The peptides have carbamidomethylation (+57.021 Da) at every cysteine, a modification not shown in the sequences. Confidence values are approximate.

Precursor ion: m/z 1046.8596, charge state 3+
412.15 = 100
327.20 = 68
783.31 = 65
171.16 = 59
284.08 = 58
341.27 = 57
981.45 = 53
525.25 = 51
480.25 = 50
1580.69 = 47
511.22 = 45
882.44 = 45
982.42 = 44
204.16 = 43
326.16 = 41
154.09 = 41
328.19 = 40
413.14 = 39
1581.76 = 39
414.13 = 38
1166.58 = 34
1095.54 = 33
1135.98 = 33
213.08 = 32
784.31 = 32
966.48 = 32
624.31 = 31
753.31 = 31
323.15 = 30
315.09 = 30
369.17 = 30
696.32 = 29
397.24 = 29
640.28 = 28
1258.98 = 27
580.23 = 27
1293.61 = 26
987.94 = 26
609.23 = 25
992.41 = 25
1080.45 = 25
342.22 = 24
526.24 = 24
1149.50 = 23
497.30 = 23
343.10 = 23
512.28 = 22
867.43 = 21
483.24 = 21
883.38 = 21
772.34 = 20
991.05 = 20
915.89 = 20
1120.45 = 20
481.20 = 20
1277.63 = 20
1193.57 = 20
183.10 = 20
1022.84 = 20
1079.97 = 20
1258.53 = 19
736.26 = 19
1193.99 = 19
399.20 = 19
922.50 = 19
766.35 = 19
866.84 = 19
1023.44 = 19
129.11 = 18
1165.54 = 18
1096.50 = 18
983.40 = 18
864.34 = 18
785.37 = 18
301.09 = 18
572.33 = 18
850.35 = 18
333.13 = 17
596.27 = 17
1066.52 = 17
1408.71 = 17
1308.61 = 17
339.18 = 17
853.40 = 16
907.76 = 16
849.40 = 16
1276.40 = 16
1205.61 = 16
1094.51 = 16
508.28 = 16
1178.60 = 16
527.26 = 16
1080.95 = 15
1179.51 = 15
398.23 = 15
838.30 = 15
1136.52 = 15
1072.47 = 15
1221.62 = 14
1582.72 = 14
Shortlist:
1. LPDAQVEVQDLTGGGDHLQAIVVSSEFEGK - 99%
Mods: none; Explained intensity: 37%; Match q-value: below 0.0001; Species: Trichodesmium erythraeum; Measured neutral mass: 3137.557 Da; Stretches of unproven order: L1-D3, V8-D10, T12-H17, G29-K30
Fragment matches: y2 (204.16), y3 (333.13), y4 (480.25), y5 (609.23), y6 (696.32), y7 (783.31), y8 (882.44), y9 (981.45), y10 (1094.51), y11 (1165.54), y12 (1293.61), y19 2+ (966.48), y23 2+ (1193.57), b3 (326.16), b4 (397.24), b5 (525.25), b6 (624.31), b7 (753.31), b10 (1095.54), b17 2+ (866.84), b19 2+ (987.94), b23 2+ (1178.60), y1-H2O (129.11), y7-NH3 (766.35), b5-NH3 (508.28), a2 (183.10), a4 (369.17), a5 (497.30), y20 2+ or b20 2+ (1022.84), y21 2+ or b21 2+ (1079.97), y4 isotope (481.20), b5 isotope (526.24), y7 isotope (784.31), y8 isotope (883.38), b10 isotope (1096.50)

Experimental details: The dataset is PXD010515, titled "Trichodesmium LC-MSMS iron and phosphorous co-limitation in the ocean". The biological material was derived from Trichodesmium erythraeum IMS101. Conditions of this sample: strain: IMS101. Proteins were digested with trypsin. These spectra were measured on Orbitrap Fusion. Expect fragment mass errors of up to 0.5 m/z.